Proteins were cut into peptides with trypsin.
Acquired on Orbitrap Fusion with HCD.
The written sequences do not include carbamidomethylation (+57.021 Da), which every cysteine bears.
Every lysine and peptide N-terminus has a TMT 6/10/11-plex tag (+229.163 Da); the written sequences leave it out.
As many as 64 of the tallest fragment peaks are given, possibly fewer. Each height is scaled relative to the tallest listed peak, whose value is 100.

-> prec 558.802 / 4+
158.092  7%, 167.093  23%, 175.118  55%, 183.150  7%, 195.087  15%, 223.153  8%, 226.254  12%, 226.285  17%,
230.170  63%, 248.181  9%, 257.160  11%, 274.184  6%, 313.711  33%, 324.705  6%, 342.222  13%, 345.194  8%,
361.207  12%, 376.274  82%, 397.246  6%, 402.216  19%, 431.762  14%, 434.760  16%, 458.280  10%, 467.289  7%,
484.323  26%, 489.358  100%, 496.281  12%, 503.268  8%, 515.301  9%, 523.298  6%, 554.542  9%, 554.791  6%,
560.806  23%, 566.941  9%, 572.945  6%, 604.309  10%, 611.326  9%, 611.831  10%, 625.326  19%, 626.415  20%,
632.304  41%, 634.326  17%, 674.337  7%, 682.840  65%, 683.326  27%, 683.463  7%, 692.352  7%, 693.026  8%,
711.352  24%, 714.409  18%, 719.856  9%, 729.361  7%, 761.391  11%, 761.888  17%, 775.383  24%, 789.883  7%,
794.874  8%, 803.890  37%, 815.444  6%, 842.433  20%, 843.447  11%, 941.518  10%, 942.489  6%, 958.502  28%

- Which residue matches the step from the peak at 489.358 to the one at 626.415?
  Subtraction gives 137.057, which matches the residue mass of histidine (H) (137.059).

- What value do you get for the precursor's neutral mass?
  The calculation (m/z − 1.00728) × 4 returns 2231.179 Da.

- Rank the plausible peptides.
  MGSKEEEN[+0.9840]GQGHLK
Reliability: very high

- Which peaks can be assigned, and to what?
  y2+ = 489.358; y1+ = 376.274; b8++ = 682.840; tag ion = 230.170; b11++ = 803.890; y3++ = 313.711; b10++ = 775.383; b9++ = 711.352; b6++ = 560.806; internal GH-CO = 167.093; y3+ = 626.415; b7++ = 625.326; y6++ = 434.760; internal GH = 195.087; b4++ = 431.762; y4++ = 342.222; b1+ = 361.207; b5++ = 496.281; parent-NH3++++ = 554.542; b11-H2O++ = 794.874; parent-NH3++++ M+1 = 554.791

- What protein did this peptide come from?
  Phosphorylated adapter RNA export protein (PHAX, Q9H814), residues 185 to 198.

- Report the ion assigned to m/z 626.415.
  m/z: 626.415 | Ion: y3+ | Description: the last 3 residues (HLK), charge 1+